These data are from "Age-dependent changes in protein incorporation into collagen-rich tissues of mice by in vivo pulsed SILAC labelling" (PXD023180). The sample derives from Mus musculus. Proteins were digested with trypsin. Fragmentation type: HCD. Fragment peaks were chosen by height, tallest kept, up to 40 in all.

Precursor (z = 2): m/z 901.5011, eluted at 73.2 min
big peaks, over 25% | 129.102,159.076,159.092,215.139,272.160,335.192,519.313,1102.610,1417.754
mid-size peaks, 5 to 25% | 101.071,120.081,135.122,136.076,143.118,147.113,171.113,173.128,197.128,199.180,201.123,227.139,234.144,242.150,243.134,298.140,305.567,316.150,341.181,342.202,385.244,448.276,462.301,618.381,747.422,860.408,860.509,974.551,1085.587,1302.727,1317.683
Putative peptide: SALLDSIQNLQ(deam)VALTSK
ID confidence: 98%
Chemical formula: C78H136N20O28; Theoretical neutral mass: 1800.9833 Da; Error: +2.4 ppm; Cleavages seen: 14 of 16; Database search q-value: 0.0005; Organism: Mus musculus
Fragment matches: b3 272.160; y1-H2O 129.102; y3 335.192; y5 519.313; b2 159.076; internal LT 215.139; y10 1102.610; y13 1417.754; y6 618.381; internal LLD 342.202; y9 974.551; y7 747.422; y2 234.144; y4 448.276; y10-NH3 1085.587; y12 1302.727; internal IQ 242.150; internal LT-H2O 197.128; internal LDS-H2O 298.140; internal VA 171.113; y1 147.113; b4 385.244; internal SI 201.123; internal VA-CO 143.118; internal SI-CO 173.128; internal LDS 316.150; internal LQ(deam) 243.134; y8 860.509; immonium Q 101.071